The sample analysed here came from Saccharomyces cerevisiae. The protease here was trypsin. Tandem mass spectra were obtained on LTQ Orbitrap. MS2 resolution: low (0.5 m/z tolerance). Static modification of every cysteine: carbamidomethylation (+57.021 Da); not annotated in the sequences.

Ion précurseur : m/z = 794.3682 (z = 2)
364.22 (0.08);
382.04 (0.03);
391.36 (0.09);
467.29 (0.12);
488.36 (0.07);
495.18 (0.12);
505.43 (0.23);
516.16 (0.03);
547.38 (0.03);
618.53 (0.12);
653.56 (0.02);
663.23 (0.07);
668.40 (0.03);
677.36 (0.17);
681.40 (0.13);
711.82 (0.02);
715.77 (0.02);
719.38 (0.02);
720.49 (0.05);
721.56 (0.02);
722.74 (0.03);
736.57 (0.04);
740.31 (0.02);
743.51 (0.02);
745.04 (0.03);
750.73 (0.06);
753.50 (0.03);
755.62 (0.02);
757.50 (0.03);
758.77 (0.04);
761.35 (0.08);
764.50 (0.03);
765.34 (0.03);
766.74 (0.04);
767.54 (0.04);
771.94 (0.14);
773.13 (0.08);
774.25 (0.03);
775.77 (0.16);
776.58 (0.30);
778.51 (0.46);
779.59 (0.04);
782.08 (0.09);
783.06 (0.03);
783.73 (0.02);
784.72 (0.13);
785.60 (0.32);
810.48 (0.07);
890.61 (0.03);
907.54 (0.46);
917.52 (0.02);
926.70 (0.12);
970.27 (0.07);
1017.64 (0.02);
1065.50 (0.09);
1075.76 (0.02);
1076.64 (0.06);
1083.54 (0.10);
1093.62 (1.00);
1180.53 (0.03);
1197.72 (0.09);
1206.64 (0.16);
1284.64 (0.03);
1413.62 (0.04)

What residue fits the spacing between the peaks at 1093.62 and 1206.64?
A difference of 113.02 is observed; it matches leucine or isoleucine (L/I), residue mass 113.08.

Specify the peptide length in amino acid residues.
A total of 12 residues.

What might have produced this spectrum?
1. FSFIWECINSER - almost certain, 99%

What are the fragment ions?
391.36: y3, 505.43: y4, 618.53: y5, 778.51: y6, 907.54: y7, 1093.62: y8, 547.38: y8^2+, 1206.64: y9, 677.36: y10^2+, 495.18: b4, 681.40: b5, 810.48: b6, 1083.54: b8, 1197.72: b9, 1284.64: b10, 1413.62: b11, 488.36: y4-17, 761.35: y6-17, 890.61: y7-17, 1076.64: y8-17, 364.22: b3-18, 1065.50: b8-18, 1180.53: b9-17, 467.29: a4, 653.56: a5, 785.60: parent-18^2+, 779.59: y6 isotope

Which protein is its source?
tRNA (guanosine(18)-2'-O)-methyltransferase (TRM3, Q07527), residues 816 to 827.

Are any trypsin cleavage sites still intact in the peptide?
None.

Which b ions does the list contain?
b4, b5, b6, b8, b9, b10 and b11.

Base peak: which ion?
m/z 1093.62 = y8; the last 8 residues (WECINSER), charge 1+.